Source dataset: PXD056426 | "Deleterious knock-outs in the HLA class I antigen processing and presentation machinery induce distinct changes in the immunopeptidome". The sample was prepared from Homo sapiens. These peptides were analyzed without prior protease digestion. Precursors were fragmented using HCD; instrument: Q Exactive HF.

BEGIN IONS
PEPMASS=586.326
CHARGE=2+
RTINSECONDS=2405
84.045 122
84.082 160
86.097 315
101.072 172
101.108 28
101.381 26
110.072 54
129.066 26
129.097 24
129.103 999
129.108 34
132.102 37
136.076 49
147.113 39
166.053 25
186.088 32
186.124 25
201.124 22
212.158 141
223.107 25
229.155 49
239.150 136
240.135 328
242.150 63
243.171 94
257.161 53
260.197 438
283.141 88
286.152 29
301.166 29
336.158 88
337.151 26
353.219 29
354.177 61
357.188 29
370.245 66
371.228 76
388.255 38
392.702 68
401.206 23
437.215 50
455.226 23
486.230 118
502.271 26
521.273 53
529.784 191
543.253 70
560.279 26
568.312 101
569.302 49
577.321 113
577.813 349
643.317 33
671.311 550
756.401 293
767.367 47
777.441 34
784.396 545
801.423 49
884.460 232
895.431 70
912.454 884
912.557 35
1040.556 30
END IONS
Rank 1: REAEGQLQKL
Posterior probability: 99%
Other contenders: none found
Mods: none
Formula: C49H86N16O17
Monoisotopic mass: 1170.6357 Da
Explained intensity: 64%
Bonds covered: 8 of 9
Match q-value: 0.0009
Fragment assignments: 912.454 b8; 671.311 b6; 784.396 b7; 260.197 y2; 577.813 parent-17^2; 86.097 immonium L/I; 756.401 a7; 884.460 a8; 101.072 immonium Q; 84.082 immonium K-17; 84.045 immonium E-18; 486.230 b4; 577.321 parent-18^2; 243.171 y2-17; 336.158 b6^2; 371.228 y3-17; 543.253 b5; 895.431 b8-17; 392.702 b7^2; 370.245 y3-18; 242.150 internal QL; 257.161 internal QK; 767.367 b7-17; 388.255 y3; 132.102 y1; 643.317 a6; 186.088 internal GQ; 1040.556 b9; 357.188 b3; 286.152 b2; 101.108 immonium K